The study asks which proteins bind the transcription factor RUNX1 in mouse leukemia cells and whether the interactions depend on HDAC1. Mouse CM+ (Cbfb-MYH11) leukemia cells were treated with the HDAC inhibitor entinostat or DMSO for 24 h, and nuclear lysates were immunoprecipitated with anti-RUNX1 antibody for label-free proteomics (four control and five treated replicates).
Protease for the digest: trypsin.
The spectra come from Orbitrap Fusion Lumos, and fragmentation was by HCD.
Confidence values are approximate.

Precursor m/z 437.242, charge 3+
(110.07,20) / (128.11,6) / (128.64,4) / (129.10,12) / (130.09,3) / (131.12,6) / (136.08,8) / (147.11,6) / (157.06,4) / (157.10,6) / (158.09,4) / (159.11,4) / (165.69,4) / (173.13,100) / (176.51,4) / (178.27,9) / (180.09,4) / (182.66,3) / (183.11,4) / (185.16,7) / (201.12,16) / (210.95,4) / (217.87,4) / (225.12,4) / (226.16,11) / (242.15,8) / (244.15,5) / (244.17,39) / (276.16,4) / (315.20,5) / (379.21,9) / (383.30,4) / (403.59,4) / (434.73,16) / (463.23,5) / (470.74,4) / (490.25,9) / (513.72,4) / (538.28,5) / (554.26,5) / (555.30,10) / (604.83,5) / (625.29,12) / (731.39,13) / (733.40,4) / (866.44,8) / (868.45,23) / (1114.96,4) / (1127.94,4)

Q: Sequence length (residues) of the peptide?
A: It has 12 residues.

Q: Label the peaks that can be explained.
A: y1 at 147.11; y2 at 244.17; y3 at 315.20; y7 at 731.39; y8 at 868.45; y8 2+ at 434.73; y10 2+ at 555.30; y11 2+ at 604.83; b2 at 201.12; y1-H2O at 129.10; y1-NH3 at 130.09; y2-H2O at 226.16; y9-NH3 2+ at 490.25; b2-H2O at 183.11; a2 at 173.13; internal LQ at 242.15; internal LQH at 379.21; immonium H at 110.07

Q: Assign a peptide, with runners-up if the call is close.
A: TVLQHSSELAPK - 0.99

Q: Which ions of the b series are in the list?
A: b2.

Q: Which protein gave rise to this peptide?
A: Integrator complex subunit 1 (Ints1, Q6P4S8), residues 466 to 477.

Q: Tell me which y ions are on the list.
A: y1, y2, y3, y7, y8, y10 and y11.

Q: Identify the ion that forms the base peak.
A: mz=173.13; ion=a2; description=the first 2 residues (TV), charge 1+, minus CO